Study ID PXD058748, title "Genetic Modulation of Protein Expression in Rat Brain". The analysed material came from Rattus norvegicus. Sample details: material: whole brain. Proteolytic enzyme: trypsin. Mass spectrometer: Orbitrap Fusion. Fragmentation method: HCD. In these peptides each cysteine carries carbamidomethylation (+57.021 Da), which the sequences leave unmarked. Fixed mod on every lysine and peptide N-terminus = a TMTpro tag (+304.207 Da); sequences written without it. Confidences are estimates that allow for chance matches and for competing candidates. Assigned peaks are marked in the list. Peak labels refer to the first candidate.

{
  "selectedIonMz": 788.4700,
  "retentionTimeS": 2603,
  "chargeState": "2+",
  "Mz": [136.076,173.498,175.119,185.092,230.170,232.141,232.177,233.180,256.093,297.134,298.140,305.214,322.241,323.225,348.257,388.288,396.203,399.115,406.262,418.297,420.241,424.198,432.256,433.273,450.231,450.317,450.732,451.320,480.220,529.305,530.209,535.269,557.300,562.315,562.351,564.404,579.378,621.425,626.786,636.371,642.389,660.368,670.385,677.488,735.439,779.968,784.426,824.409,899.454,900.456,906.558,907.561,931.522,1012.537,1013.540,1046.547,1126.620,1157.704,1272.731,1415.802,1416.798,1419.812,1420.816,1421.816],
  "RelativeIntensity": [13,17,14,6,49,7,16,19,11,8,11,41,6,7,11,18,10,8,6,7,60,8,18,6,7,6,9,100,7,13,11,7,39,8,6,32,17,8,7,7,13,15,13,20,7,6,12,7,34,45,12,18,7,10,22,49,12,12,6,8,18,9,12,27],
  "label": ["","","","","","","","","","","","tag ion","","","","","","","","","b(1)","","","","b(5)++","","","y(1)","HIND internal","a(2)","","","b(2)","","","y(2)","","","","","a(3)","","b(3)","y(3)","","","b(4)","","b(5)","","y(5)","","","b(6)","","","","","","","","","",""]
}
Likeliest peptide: DHINDIIK (0.99)
Mods: only the fixed ones | Calculated monoisotopic mass: 1574.9277 Da | Matched intensity: 39% | Cleavages seen: 7 of 7 | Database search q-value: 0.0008 | Protein: IQ motif containing GTPase activating protein 1 (Iqgap1, A0A8I6AJK7) | Observed mass: 1574.925 Da